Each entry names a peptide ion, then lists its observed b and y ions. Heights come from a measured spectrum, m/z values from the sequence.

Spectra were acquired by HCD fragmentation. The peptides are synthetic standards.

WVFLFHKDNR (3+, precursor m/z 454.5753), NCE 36
175.119 18 y1
289.162 100 y2
335.175 46 y5^2+
404.189 21 y3
408.709 19 y6^2+
465.251 11 y7^2+
532.284 50 y4
538.785 12 y8^2+
588.320 3 y9^2+
669.343 45 y5
816.411 40 y6
929.495 15 y7
1076.564 3 y8

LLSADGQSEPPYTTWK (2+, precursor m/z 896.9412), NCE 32
147.113 4 y1
227.175 20 b2
314.207 9 b3
333.192 9 y2
434.240 9 y3
500.271 4 b5
535.287 13 y4
685.352 2 b7
698.351 3 y5
772.384 1 b8
795.404 11 y6
892.456 100 y7
901.426 1 b9
1021.499 6 y8
1108.531 17 y9
1236.589 1 y10
1293.611 8 y11
1408.638 6 y12
1479.675 3 y13
1566.707 5 y14

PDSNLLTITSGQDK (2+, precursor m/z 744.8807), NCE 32
147.113 12 y1
213.087 49 b2
262.140 17 y2
300.119 26 b3
390.198 9 y3
414.162 44 b4
447.220 19 y4
527.246 44 b5
534.252 34 y5
635.299 66 y6
640.330 13 b6
748.384 45 y7
849.431 100 y8
962.515 86 y9
1075.599 21 y10
1189.642 5 y11
1276.674 16 y12
1391.701 9 y13

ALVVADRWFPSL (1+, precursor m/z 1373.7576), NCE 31
185.128 4 b2
284.197 16 b3
316.187 9 y3
383.265 13 b4
463.255 8 y4
725.430 35 b7
805.436 100 y6
1058.578 13 b9
1242.663 8 b11

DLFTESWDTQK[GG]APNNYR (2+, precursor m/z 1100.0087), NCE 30
175.119 7 y1
229.118 15 b2
338.182 7 y2
376.187 12 b3
452.225 4 y3
477.234 9 b4
566.268 4 y4
606.277 5 b5
660.818 2 y10^2+
663.321 100 y5
693.309 7 b6
734.358 50 y6
797.374 3 y12^2+
912.419 5 y14^2+
931.421 3 b15^2+
976.496 22 y7
985.953 4 y15^2+
994.415 2 b8
1095.463 3 b9
1104.554 12 y8
1205.602 18 y9
1320.629 21 y10
1465.659 3 b11
1506.708 11 y11
1536.697 2 b12
1593.740 14 y12
1722.783 4 y13
1823.831 2 y14

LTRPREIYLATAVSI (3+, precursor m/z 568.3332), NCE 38
132.102 43 y1
219.134 61 y2
371.240 4 b3
377.222 4 b6^2+
433.764 4 b7^2+
515.296 16 b8^2+
571.838 23 b9^2+
607.356 36 b10^2+
657.880 99 b11^2+
693.399 100 b12^2+
742.933 23 b13^2+
786.449 7 b14^2+

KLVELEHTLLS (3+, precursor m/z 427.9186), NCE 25
106.050 68 y1
110.071 3 immonium H
219.134 7 y2
242.186 2 b2
341.255 3 b3
425.245 7 b7^2+
470.297 2 b4
475.769 61 b8^2+
532.311 100 b9^2+
583.381 2 b5
588.853 46 b10^2+
712.424 1 b6
849.483 2 b7
950.531 2 b8
1063.615 4 b9

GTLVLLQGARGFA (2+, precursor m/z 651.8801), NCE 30
159.076 3 b2
237.123 3 y2
272.160 37 b3
294.145 2 y3
353.685 2 y7^2+
371.229 44 b4
410.227 3 y8^2+
450.246 12 y4
466.769 2 y9^2+
484.313 24 b5
516.303 1 y10^2+
521.283 9 y5
578.305 75 y6
597.397 8 b6
706.363 83 y7
725.456 2 b7
782.477 2 b8
819.447 100 y8
932.531 100 y9
1009.615 10 b10
1031.600 23 y10
1066.637 9 b11
1144.684 3 y11